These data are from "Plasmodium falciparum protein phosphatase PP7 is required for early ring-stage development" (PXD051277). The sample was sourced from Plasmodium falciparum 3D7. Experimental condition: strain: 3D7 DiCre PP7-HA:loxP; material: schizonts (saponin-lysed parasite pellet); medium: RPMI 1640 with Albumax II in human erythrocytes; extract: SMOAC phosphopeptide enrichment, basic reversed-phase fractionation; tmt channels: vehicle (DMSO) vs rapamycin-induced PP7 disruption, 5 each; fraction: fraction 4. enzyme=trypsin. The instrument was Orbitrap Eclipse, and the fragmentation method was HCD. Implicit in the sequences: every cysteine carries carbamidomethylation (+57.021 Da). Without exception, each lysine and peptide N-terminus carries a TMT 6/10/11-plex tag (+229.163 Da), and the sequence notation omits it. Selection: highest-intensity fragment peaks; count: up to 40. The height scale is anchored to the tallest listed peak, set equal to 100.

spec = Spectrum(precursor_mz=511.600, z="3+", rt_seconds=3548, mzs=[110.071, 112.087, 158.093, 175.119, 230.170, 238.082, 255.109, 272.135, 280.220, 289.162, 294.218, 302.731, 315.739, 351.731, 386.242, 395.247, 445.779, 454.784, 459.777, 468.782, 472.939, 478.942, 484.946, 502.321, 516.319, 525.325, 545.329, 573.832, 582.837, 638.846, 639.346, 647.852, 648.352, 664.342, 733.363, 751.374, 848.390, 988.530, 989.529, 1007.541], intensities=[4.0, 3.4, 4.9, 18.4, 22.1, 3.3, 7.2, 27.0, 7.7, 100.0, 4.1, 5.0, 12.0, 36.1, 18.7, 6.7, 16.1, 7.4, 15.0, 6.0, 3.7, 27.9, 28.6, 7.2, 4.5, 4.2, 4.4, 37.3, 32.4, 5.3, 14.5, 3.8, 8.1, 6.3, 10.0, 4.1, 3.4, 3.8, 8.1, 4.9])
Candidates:
1. KDS[Phospho]FLDNR (confidence 99%)
Molecular formula: C58[13C]8H108N15[15N]2O22P | Cleavages seen: 5 of 7 | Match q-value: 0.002 | From protein: Pv-fam-g protein (PF3D7_1455300, Q8IKS5) | Species: Plasmodium falciparum
Annotated peaks: Imm-R-NH3 at 112.087, y1-NH3 at 158.093, y1 at 175.119, whole tag at 230.170, y2-NH3 at 272.135, y2 at 289.162, b1^2+ at 294.218, b2^2+ at 351.731, b3-H3PO4^2+ at 386.242, b4-H3PO4^2+ at 459.777, precursor-H3PO4^3+ at 478.942, b5-H3PO4^2+ at 516.319, b6-H3PO4^2+ at 573.832, y5 at 664.342, y6-H3PO4 at 733.363, y7-H3PO4 at 848.390